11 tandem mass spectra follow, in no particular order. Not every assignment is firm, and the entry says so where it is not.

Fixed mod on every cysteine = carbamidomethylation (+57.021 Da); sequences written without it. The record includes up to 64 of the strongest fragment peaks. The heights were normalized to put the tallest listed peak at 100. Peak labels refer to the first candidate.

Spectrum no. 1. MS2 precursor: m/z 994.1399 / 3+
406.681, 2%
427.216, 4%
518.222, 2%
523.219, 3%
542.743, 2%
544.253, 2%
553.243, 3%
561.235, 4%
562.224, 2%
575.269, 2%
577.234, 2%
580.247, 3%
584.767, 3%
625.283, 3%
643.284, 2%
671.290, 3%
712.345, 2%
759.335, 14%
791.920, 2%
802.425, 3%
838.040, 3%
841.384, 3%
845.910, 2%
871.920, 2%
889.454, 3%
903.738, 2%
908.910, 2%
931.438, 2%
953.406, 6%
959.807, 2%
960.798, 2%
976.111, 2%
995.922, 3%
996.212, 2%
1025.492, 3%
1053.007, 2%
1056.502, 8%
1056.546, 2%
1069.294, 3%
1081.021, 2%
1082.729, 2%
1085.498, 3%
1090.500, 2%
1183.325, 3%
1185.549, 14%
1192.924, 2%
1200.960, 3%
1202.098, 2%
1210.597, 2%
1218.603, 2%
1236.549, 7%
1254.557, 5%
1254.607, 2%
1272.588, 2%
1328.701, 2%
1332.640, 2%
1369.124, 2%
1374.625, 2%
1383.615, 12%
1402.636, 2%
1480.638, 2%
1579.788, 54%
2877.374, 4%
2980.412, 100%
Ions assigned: 427.22 TPDI internal; 561.24 b6; 759.34 b8; 802.43 y7; 845.91 y15-H2O++; 889.45 y8; 953.41 b10-H2O; 1185.55 b12; 1210.60 y22++; 1254.56 b13-H2O; 1272.59 b13; 1383.62 b14-H2O; 1579.79 y14; 2980.41 prec
Top candidate: M(+15.99)S(-18.01)SAVSPTPDITSEPPGYIYSSNFHAVK - 0.10 / M(+15.99)SS(-18.01)AVSPTPDITSEPPGYIYSSNFHAVK - 0.10 / M(+15.99)SSAVS(-18.01)PTPDITSEPPGYIYSSNFHAVK - 0.10
These differ only in where the modification sits.
Observed mass: 2979.398 Da

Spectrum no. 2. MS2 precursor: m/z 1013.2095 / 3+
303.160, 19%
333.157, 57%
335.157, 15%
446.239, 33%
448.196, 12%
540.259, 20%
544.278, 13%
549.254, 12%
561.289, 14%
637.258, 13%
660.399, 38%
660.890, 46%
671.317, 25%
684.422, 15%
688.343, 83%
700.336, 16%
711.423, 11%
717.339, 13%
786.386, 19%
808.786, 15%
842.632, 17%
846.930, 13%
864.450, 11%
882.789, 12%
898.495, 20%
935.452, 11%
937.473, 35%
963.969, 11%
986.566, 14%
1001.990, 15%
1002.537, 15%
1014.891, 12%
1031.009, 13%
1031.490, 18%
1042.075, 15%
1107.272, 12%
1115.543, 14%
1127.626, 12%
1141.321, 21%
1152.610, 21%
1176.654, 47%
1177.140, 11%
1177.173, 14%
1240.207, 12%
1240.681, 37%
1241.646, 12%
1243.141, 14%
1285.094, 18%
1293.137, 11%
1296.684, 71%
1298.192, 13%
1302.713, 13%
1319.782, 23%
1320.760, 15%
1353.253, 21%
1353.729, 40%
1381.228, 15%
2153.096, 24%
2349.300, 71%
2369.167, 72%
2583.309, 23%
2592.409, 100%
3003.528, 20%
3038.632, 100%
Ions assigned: 333.16 b3; 446.24 b4; 660.40 y11++; 671.32 b6-NH3; 688.34 b6; 1296.68 y23++; 1319.78 y11; 1353.25 y24++; 2592.41 y23
Top candidate: NAFINQPTAELHPN(+0.98)GLPPSYTIILLFR - 0.55
Observed mass: 3036.607 Da

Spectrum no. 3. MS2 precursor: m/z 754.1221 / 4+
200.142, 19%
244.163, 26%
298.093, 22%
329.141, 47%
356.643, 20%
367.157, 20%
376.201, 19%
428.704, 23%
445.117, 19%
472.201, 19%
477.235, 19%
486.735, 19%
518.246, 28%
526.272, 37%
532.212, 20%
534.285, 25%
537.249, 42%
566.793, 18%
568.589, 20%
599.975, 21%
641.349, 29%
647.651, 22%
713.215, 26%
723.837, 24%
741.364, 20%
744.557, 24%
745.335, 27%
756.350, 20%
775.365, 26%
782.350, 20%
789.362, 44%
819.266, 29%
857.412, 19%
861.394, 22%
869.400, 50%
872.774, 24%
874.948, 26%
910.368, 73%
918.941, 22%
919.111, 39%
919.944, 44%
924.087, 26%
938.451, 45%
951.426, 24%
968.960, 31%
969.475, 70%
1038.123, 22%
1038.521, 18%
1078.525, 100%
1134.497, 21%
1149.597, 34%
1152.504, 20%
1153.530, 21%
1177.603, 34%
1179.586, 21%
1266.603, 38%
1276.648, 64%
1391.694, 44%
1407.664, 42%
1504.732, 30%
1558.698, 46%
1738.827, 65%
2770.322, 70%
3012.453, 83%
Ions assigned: 244.16 y2; 472.20 DNLE internal; 537.25 b5; 775.37 y6; 869.40 y14++; 918.94 y15++; 938.45 y7; 1038.52 b19++; 1078.53 b10; 1149.60 a11; 1153.53 y9; 1177.60 b11; 1266.60 y10; 1276.65 b12; 1391.69 b13; 2770.32 b24
Top candidate: GNVEHKN(+0.98)GQLVVDNLEINTYQCKDPK - 0.55 / GN(+0.98)VEHKNGQLVVDNLEINTYQCKDPK - 0.25 / GNVEHKNGQ(+0.98)LVVDNLEINTYQCKDPK - 0.05
These differ only in where the modification sits.
Observed mass: 3012.459 Da

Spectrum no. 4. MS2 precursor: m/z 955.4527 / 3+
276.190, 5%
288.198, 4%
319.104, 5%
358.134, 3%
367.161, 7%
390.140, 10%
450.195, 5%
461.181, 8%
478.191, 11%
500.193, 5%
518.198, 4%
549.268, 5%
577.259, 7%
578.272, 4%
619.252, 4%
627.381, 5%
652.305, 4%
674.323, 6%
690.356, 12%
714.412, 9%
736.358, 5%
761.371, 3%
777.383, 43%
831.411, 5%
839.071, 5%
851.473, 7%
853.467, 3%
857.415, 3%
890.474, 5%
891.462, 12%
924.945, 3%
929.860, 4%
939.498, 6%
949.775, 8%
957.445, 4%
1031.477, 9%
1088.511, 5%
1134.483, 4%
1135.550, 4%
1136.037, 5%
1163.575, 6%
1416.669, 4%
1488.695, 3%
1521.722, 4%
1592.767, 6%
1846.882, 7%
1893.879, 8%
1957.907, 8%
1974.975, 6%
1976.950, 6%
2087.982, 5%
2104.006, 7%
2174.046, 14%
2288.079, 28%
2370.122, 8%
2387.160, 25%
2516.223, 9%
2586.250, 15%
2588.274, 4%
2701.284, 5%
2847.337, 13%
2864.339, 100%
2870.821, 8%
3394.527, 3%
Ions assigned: 288.20 y2; 450.20 a4; 478.19 b4; 549.27 a5; 577.26 b5; 627.38 y5; 714.41 y6; 839.07 y21+++; 851.47 y7; 949.78 prec-NH3+++; 1135.55 y19-H2O++; 1136.04 y19-NH3++; 1846.88 y15; 1957.91 y16-NH3; 1974.98 y16; 2174.05 y18; 2288.08 y19; 2370.12 y20-NH3; 2387.16 y20; 2586.25 y22; 2701.28 y23; 2864.34 prec
Top candidate: YDAQVNAQQWADKCTFSHSPIELR - 0.90
Modified residues: only the fixed ones; Explained intensity: 51%; Observed mass: 2863.336 Da

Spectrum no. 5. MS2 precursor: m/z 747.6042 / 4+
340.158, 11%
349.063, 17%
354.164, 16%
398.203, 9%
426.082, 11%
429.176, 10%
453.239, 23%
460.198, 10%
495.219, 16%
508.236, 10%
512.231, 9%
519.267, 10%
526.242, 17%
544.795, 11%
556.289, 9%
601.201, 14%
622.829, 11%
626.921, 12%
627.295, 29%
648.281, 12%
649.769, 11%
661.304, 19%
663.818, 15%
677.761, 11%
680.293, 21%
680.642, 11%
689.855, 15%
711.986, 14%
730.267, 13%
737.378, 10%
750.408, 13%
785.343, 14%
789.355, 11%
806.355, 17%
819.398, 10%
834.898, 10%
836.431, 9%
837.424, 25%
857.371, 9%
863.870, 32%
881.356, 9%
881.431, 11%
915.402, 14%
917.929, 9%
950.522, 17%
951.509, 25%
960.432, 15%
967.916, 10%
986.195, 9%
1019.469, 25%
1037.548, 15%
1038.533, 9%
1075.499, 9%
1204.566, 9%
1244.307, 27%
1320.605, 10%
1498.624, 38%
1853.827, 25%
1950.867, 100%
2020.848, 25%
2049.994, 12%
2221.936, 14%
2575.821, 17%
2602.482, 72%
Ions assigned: 508.24 b5-H2O; 512.23 y8++; 519.27 b10++; 526.24 b5; 622.83 b12-H2O++; 627.30 b6; 648.28 y5; 649.77 y10++; 785.34 y6; 806.36 y13++; 837.42 b8; 950.52 b9; 1019.47 y17++; 1037.55 b10; 1498.62 y12; 1853.83 y15; 1950.87 y16; 2020.85 y17-NH3
Top candidate: SLGHMTPILSPQNLLSCDTHHQQGCR - 0.90
Modified residues: only the fixed ones; Explained intensity: 38%; Observed mass: 2986.388 Da

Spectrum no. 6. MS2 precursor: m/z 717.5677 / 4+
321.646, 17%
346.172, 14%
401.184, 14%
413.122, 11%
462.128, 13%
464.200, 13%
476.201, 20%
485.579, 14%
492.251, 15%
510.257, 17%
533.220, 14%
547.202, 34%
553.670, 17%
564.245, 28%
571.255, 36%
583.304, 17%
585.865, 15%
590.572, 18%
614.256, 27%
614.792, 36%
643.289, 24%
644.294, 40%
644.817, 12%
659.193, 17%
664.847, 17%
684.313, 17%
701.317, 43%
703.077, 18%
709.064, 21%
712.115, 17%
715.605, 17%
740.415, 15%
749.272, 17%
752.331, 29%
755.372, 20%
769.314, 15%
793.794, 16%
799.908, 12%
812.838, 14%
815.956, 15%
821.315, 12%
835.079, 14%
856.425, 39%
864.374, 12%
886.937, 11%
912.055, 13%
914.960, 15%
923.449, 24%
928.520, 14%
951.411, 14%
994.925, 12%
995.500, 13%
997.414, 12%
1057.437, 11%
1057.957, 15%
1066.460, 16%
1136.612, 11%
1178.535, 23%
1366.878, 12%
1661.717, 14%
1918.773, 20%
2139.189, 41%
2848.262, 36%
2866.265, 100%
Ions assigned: 476.20 y7++; 533.22 y8++; 564.25 y4; 571.26 b5-H2O; 614.79 b11++; 701.32 y5; 752.33 b13++; 755.37 b7-H2O; 856.43 b8-H2O; 864.37 y6; 951.41 y7; 997.41 y15++; 1178.54 y9
Top candidate: M(+15.99)IDVNALTD(-18.01)KECDWLNSYHQTCR - 0.25 / M(+15.99)ID(-18.01)VNALTDKECDWLNSYHQTCR - 0.25 / M(+15.99)IDVNALTDKECD(-18.01)WLNSYHQTCR - 0.20 / M(+15.99)IDVNALTDKE(-18.01)CDWLNSYHQTCR - 0.15
These differ only in where the modification sits.
Observed mass: 2866.242 Da

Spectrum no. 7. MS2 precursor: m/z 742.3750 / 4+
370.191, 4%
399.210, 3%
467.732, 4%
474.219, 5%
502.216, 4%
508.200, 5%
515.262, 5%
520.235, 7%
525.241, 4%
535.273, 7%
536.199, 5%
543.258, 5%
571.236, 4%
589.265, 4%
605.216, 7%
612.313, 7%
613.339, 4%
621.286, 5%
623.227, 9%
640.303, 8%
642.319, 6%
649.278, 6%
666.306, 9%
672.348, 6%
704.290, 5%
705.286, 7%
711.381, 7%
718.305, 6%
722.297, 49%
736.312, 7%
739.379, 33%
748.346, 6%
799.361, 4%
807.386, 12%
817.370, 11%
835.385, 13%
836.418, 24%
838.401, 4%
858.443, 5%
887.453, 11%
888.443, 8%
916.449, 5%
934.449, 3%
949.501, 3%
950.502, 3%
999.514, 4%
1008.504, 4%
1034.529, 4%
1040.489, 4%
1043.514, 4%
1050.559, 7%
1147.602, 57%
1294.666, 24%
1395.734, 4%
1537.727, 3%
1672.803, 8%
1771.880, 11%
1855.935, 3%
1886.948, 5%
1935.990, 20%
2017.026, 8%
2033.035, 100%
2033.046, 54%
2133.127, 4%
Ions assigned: 520.24 b5; 535.27 y4; 543.26 PASTW internal; 589.27 b6-H2O; 613.34 PTLGIM internal; 640.30 PPASTW internal; 642.32 PASTWV internal; 649.28 y5-NH3; 666.31 y5; 704.29 b7-H2O; 711.38 y19+++; 722.30 b7; 807.39 a8; 817.37 b8-H2O; 835.39 b8; 836.42 y7; 916.45 b9-H2O; 934.45 b9; 949.50 y8; 950.50 y8 isotope; 1008.50 y18-NH3++; 1050.56 y9; 1147.60 y10; 1294.67 y11; 1672.80 b16; 1935.99 y17; 2033.05 y18
Top candidate: VSFADSDIVPPASTWVFPTLGIMHHNK - 0.90
Modified residues: none; Explained intensity: 53%; Observed mass: 2965.471 Da

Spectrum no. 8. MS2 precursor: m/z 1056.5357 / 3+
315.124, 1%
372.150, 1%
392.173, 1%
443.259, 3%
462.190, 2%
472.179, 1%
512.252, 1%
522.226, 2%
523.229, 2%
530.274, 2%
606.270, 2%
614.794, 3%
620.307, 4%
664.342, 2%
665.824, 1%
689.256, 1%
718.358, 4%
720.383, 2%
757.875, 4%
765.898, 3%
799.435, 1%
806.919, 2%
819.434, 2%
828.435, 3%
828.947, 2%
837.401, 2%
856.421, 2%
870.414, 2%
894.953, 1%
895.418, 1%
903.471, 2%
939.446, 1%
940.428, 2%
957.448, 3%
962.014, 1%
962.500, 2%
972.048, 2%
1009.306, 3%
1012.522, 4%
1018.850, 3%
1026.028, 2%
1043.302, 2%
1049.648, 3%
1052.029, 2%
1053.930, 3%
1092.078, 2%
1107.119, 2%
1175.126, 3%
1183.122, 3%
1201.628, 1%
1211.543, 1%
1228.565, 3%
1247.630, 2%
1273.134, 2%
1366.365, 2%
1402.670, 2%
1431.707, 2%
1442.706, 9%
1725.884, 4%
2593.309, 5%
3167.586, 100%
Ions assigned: 315.12 b3; 462.19 b4; 522.23 y5; 606.27 y11-NH3++; 614.79 y11++; 620.31 b12-NH3++; 664.34 b13++; 718.36 y7; 806.92 y15++; 837.40 y8-H2O; 939.45 b9-H2O; 940.43 b9-NH3; 957.45 b9; 962.01 b19-NH3++; 1026.03 b20-H2O++; 1211.54 y11-NH3; 1228.57 y11; 1442.71 b14; 1725.88 b17; 2593.31 y25; 3167.59 prec
Top candidate: N(+0.98)QAFLTGSHISVADLVAITELMHPVSAGCK - 0.65 / NQ(+0.98)AFLTGSHISVADLVAITELMHPVSAGCK - 0.25
These differ only in where the modification sits.
Observed mass: 3166.585 Da

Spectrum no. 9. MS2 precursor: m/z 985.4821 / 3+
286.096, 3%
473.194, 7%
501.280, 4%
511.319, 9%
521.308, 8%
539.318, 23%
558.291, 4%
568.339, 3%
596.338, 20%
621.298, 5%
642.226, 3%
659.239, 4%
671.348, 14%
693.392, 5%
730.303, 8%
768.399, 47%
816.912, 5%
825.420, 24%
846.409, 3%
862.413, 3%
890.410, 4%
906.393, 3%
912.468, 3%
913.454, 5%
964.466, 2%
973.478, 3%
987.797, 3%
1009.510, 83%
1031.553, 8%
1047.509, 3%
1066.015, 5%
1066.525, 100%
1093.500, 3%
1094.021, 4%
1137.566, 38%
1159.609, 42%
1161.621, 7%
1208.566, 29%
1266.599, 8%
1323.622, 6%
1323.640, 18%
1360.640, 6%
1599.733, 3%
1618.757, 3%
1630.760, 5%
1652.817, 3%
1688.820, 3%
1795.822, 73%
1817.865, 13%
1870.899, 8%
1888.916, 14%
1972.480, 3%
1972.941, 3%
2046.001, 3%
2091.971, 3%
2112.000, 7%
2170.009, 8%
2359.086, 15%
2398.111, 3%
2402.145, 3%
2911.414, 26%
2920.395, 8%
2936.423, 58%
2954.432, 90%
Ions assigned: none made
Top candidate: unknown
Observed mass: 2953.424 Da

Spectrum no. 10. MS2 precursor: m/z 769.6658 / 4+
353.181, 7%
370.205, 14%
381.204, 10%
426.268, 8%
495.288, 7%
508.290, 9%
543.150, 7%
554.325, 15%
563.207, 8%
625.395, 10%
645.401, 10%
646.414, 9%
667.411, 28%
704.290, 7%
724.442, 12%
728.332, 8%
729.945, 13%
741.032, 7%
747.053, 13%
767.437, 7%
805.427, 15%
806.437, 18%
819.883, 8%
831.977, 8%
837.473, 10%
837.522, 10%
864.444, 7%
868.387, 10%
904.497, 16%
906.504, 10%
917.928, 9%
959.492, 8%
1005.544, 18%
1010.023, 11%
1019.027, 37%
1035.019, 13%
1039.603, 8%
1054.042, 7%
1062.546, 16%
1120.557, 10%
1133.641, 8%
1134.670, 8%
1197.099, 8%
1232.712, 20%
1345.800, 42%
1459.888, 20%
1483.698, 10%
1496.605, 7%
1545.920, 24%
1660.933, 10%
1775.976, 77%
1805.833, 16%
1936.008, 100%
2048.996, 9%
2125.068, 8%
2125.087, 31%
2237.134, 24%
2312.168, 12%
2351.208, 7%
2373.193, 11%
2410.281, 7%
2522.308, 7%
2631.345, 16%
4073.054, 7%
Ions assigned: 370.21 LQQ internal; 426.27 b4; 554.33 b5; 645.40 y6; 667.41 b6; 724.44 b7; 729.95 y13++; 805.43 y7; 806.44 y7 isotope; 837.52 b8; 904.50 y8; 959.49 y17-H2O++; 1005.54 y9; 1010.02 y18-H2O++; 1019.03 y18++; 1054.04 y19-NH3++; 1062.55 y19++; 1133.64 y10; 1232.71 y11; 1345.80 y12; 1545.92 y14; 1660.93 y15; 1775.98 y16; 1936.01 y17; 2351.21 y21; 2631.35 y24-H2O
Top candidate: AILQQLGLNSTCDDSILVKTVCGVVSKR isolated at M+1 - 0.90
Modified residues: only the fixed ones; Explained intensity: 59%; Observed mass: 3074.634 Da (M+1 peak)

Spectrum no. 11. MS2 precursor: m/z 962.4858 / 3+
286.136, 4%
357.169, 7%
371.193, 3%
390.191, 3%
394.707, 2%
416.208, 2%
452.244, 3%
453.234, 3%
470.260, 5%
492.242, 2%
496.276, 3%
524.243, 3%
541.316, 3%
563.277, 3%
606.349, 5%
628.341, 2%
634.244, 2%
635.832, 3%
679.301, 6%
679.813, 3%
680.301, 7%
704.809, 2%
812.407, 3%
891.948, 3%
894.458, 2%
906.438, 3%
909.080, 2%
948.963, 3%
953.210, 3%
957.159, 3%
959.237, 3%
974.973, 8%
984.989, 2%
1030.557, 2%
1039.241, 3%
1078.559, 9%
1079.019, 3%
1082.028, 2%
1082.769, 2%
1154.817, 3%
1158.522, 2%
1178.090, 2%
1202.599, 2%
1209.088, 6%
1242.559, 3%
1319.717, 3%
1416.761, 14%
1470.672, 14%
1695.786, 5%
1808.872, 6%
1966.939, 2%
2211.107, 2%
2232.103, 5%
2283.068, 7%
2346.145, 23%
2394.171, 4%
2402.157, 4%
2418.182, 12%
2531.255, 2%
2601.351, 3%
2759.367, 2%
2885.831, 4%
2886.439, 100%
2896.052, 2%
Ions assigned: 452.24 y8-NH3++; 492.24 b5; 496.28 y9++; 563.28 b6; 812.41 b17++; 974.97 b21-NH3++; 1078.56 y10; 1319.72 y13; 1416.76 y14; 2394.17 b25; 2531.26 b26
Top candidate: VADALANAAGHLDDLPGALSALSDLHAHK plus a sodium ion in place of a proton (+21.982 Da), site not determined - 0.40
Observed mass: 2884.436 Da

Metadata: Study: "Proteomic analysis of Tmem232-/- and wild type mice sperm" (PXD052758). Source organism: Mus musculus. The digesting enzyme was trypsin. Acquisition instrument: timsTOF Pro. Multiply charged fragments may be listed at their singly charged m/z, since the data were charge-deconvoluted.